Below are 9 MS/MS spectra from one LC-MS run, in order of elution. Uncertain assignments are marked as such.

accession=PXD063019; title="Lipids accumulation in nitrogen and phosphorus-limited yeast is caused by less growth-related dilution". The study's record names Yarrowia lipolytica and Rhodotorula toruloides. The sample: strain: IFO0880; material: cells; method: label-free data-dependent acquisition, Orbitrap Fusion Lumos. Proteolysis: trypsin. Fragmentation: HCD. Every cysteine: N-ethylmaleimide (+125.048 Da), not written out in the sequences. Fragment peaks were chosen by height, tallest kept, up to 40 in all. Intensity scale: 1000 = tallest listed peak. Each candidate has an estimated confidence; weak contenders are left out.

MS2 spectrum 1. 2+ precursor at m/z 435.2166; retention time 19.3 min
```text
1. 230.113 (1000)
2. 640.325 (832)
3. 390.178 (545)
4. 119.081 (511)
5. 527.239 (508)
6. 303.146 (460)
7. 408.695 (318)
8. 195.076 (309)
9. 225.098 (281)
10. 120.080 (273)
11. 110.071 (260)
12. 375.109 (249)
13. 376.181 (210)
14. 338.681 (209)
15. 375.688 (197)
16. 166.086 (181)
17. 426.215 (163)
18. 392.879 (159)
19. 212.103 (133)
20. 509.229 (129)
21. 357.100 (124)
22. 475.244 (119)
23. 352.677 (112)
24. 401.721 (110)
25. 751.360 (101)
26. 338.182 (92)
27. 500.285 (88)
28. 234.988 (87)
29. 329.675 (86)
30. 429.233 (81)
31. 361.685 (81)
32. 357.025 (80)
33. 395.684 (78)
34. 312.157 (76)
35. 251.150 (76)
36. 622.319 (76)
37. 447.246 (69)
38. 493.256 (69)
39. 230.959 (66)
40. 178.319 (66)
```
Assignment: TQIHSHF
Confidence in the match: 99%
Measured neutral mass: 868.419 Da
Assignments: 110.071 (imm H); 120.080 (imm F); 166.086 (y1+); 212.103 (b2-H2O+); 225.098 (internal HS); 230.113 (b2+); 251.150 (internal IH); 303.146 (y2+); 338.182 (internal IHS); 352.677 (b6++); 375.688 (y6-H2O++); 376.181 (y6-NH3++); 390.178 (y3+); 426.215 (precursor-H2O++); 475.244 (internal IHSH); 509.229 (y4-H2O+); 527.239 (y4+); 622.319 (y5-H2O+); 640.325 (y5+); 751.360 (y6-NH3+)

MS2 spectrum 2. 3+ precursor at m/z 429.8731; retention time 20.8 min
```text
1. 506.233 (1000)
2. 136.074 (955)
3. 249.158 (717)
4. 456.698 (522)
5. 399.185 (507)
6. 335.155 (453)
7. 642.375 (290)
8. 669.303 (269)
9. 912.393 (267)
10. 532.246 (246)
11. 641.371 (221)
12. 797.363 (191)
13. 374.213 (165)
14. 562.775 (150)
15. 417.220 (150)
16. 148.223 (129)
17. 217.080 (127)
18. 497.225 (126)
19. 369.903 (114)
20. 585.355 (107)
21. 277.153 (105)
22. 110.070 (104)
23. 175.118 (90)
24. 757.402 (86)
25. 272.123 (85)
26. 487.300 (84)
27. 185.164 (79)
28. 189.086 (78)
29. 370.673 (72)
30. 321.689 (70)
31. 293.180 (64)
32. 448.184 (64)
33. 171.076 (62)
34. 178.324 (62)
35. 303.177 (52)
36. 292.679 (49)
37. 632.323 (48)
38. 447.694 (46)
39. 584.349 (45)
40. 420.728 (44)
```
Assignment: YIVN[Deamidated]GAHDQNR
Confidence in the match: 99%
Measured neutral mass: 1286.597 Da
Assignments: 110.070 (imm H); 136.074 (imm Y); 175.118 (y1+); 249.158 (a2+); 272.123 (internal VN[Deamidated]G); 277.153 (b2+); 335.155 (y5++); 370.673 (y6++); 399.185 (y7++); 417.220 (y3+); 447.694 (y8-H2O++); 448.184 (y8-NH3++); 456.698 (y8++); 497.225 (y9-H2O++); 506.233 (y9++); 532.246 (y4+); 562.775 (y10++); 669.303 (y5+); 797.363 (y7+); 912.393 (y8+)

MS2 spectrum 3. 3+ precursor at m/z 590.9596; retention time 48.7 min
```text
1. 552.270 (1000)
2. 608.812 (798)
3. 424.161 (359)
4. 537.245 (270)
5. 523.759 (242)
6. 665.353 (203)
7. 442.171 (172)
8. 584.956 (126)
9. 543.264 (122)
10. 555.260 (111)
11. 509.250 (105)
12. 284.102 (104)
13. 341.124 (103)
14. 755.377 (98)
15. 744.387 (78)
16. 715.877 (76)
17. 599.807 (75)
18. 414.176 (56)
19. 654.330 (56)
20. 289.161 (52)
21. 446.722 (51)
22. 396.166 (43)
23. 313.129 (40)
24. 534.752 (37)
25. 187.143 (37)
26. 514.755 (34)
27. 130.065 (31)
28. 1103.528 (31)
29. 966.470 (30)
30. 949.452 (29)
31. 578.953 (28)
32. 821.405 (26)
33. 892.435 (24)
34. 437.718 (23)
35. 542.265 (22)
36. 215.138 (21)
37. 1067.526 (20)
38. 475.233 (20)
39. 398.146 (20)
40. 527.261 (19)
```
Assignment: WN[Ammonia-loss]GTIIGPGHTVHENR
Confidence in the match: 75%
Measured neutral mass: 1769.857 Da
Assignments: 187.143 (internal TI-CO); 215.138 (internal TI); 284.102 (b2+); 289.161 (y2+); 313.129 (a3+); 341.124 (b3+); 414.176 (a4+); 424.161 (b4-H2O+); 437.718 (y7-H2O++); 442.171 (b4+); 446.722 (y7++); 475.233 (y8++); 514.755 (y9-H2O++); 523.759 (y9++); 527.261 (a5+); 537.245 (b5-H2O+); 543.264 (y10-H2O++); 552.270 (y10++); 555.260 (b5+); 584.956 (precursor-H2O+++); 599.807 (b12-H2O++); 608.812 (b12++); 654.330 (y5+); 665.353 (y12++); 715.877 (y13++); 744.387 (y14++); 755.377 (y6+); 892.435 (y7+); 949.452 (y8+); 1103.528 (y10+)

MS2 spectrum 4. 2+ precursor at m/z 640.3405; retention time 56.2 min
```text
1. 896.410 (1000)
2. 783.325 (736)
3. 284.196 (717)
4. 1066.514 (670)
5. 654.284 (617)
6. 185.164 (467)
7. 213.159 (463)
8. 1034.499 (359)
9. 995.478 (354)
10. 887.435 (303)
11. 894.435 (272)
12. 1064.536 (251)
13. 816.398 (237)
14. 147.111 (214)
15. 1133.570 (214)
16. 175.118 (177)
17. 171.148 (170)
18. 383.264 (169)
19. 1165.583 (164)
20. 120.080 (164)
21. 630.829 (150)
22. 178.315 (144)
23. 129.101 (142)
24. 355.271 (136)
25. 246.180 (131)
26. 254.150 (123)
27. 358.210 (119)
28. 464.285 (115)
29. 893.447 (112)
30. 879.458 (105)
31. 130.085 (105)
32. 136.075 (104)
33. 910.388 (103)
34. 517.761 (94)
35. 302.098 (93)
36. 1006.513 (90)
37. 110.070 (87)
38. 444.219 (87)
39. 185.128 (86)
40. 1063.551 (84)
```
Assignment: VLAVLEGGYSDR via the M+1 peak
Confidence in the match: 95%
Measured neutral mass: 1278.666 Da (M+1 peak)
Assignments: 136.075 (imm Y); 175.118 (y1+); 185.128 (internal LA); 185.164 (a2+); 213.159 (b2+); 284.196 (b3+); 355.271 (a4+); 383.264 (b4+); 630.829 (precursor-H2O++); 654.284 (y6+); 783.325 (y7+); 896.410 (y8+); 995.478 (y9+); 1066.514 (y10+)

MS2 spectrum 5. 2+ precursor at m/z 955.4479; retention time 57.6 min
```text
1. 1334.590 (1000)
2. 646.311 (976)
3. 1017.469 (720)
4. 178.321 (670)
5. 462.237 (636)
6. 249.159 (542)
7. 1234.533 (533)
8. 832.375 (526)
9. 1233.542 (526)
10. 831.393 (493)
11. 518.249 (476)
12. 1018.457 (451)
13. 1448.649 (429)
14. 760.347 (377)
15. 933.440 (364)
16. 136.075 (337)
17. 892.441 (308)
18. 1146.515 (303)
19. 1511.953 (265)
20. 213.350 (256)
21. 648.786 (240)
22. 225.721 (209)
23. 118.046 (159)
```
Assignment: no reliable match
Measured neutral mass: 1908.881 Da

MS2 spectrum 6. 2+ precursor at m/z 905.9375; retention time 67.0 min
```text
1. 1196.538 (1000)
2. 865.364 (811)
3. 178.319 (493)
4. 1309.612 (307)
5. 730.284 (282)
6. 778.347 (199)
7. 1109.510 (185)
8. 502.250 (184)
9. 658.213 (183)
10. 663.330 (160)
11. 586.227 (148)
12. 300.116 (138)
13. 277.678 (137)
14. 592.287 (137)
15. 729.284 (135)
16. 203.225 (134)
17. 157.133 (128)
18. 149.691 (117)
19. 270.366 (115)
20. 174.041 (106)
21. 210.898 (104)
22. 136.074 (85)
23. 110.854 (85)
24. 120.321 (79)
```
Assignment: AISETISW[Dioxidation]LDASAEASK
Confidence in the match: 40%
Measured neutral mass: 1809.860 Da
Assignments: 157.133 (a2+); 502.250 (b5+); 592.287 (y6+); 663.330 (y7+); 778.347 (y8+); 1109.510 (y10+); 1196.538 (y11+); 1309.612 (y12+)

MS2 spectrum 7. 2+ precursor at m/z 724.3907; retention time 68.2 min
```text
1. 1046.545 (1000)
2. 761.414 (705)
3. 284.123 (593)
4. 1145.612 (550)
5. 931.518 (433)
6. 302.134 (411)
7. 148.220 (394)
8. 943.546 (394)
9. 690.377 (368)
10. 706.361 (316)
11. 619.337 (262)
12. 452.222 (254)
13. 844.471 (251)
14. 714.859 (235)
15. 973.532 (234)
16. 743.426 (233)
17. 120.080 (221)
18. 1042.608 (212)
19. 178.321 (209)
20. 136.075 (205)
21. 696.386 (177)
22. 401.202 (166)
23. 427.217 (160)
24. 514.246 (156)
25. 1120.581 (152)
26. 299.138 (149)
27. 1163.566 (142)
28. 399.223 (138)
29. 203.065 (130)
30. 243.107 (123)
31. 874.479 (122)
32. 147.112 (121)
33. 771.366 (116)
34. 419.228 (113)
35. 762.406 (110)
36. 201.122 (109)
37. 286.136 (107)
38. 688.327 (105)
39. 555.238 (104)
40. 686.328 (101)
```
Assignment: DSVVN[Deamidated]GLAATVASGGK via the M+1 peak
Confidence in the match: 90%
Measured neutral mass: 1446.767 Da (M+1 peak)
Assignments: 147.112 (y1+); 201.122 (internal TV); 203.065 (b2+); 284.123 (b3-H2O+); 302.134 (b3+); 401.202 (b4+); 419.228 (y5+); 555.238 (b6-H2O+); 619.337 (y7+); 686.328 (b7+); 690.377 (y8+); 761.414 (y9+); 931.518 (y11+); 1046.545 (y12+); 1145.612 (y13+)

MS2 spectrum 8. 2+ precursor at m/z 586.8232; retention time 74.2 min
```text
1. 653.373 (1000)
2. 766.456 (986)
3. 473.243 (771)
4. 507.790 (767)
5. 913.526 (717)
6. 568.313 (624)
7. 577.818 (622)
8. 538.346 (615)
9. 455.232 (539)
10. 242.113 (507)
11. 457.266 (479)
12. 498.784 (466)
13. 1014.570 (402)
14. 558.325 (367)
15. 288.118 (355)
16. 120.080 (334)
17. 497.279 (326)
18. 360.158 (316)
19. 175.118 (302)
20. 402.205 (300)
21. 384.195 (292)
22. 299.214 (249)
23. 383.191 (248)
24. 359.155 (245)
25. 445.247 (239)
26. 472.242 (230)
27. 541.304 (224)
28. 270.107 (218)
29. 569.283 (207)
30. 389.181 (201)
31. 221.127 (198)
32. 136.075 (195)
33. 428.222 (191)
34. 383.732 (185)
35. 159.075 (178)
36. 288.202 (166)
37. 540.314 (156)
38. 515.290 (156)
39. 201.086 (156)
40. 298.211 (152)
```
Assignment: GTTFIDHLLR
Confidence in the match: 85%
Alternatives: GTTFIDHILR (prob. 10%)
These differ only by I and L, which have the same mass.
Measured neutral mass: 1171.632 Da
Assignments, taking the likeliest candidate: 120.080 (imm F); 159.075 (b2+); 175.118 (y1+); 242.113 (b3-H2O+); 288.202 (y2+); 383.732 (y6++); 389.181 (b4-H2O+); 457.266 (y7++); 498.784 (y8-H2O++); 507.790 (y8++); 538.346 (y4+); 577.818 (precursor-H2O++); 653.373 (y5+); 766.456 (y6+); 913.526 (y7+); 1014.570 (y8+)

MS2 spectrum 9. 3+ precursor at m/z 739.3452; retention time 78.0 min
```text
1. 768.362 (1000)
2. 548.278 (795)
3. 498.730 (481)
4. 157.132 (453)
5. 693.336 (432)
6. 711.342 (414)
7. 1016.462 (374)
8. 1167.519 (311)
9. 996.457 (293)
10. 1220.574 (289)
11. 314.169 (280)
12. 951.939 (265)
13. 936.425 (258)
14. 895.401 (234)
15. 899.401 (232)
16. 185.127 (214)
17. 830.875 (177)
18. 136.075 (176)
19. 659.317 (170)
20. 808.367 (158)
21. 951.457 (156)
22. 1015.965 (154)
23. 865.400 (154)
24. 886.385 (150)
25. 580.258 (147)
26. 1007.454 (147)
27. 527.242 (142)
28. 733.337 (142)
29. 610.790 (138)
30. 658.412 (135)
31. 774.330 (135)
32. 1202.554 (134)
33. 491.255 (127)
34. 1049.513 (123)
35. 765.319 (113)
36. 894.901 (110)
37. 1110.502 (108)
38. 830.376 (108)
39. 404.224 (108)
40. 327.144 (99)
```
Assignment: ALELELDQIGGGPMGYGSAASR with an aluminium ion in place of three protons (+23.958 Da) (unlocalised)
Confidence in the match: 90%
Measured neutral mass: 2215.014 Da
Assignments: 136.075 (imm Y); 157.132 (a2+); 185.127 (b2+); 314.169 (b3+); 404.224 (y4+); 491.255 (y5+); 498.730 (y10++); 527.242 (y11++); 548.278 (y6+); 693.336 (y7-H2O+); 711.342 (y7+); 733.337 (precursor-H2O+++); 765.319 (y16-H2O++); 768.362 (y8+); 774.330 (y16++); 808.367 (b7+); 830.875 (y17++); 886.385 (y18-H2O++); 895.401 (y18++); 899.401 (y9+); 936.425 (b8+); 951.939 (y19++); 996.457 (y10+); 1007.454 (y20-H2O++); 1016.462 (y20++); 1049.513 (b9+); 1110.502 (y12+); 1167.519 (y13+); 1202.554 (b12-H2O+); 1220.574 (b12+)